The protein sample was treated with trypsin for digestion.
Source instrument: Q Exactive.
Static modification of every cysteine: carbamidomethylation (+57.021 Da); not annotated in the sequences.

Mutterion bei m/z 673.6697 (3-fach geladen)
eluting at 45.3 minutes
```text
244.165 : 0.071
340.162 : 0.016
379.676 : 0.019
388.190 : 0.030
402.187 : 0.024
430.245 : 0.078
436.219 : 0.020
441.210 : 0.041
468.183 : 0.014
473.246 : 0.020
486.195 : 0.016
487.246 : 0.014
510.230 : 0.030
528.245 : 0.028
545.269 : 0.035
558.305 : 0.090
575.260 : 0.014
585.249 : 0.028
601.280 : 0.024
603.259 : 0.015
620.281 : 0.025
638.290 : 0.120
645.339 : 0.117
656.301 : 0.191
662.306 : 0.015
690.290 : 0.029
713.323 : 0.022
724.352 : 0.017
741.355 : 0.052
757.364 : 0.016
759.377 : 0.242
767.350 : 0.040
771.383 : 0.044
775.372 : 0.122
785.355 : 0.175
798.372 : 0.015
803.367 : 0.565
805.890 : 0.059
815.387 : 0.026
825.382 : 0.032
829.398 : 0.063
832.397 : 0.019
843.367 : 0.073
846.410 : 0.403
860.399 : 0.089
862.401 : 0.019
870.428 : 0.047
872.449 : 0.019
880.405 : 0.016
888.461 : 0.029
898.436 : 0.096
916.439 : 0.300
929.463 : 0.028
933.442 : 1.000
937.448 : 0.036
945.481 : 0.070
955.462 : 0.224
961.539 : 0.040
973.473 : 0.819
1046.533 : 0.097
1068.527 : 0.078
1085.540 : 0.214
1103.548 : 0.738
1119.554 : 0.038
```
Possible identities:
1. TTHTSQFLGLSSNSGAWPK	almost certain, 99%
Mods: none | Elemental formula: C89H135N25O29 | Monoisotopic mass: 2017.9858 Da | Mass error: +0.8 ppm | Intensity explained: 79% | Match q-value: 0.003 | Observed mass: 2017.987 Da | Cleavage: one end was not made by the enzyme | Order not shown by the fragments: T1-H3, G15-A16, P18-K19
Interpreted peaks: {"y2": 244.165, "y3": 430.245, "y5": 558.305, "y6": 645.339, "y7": 759.377, "y8": 846.410, "y9": 933.442, "y10": 1046.533, "y11": 1103.548, "b3": 340.162, "b4": 441.210, "b5": 528.245, "b6": 656.301, "b7": 803.367, "b7 2+": 402.187, "b9": 973.473, "b9 2+": 487.246, "y11-H2O": 1085.540, "b5-H2O": 510.230, "b6-H2O": 638.290, "b7-H2O": 785.355, "b8-H2O": 898.436, "b9-H2O": 955.462, "a7": 775.372, "a9": 945.481}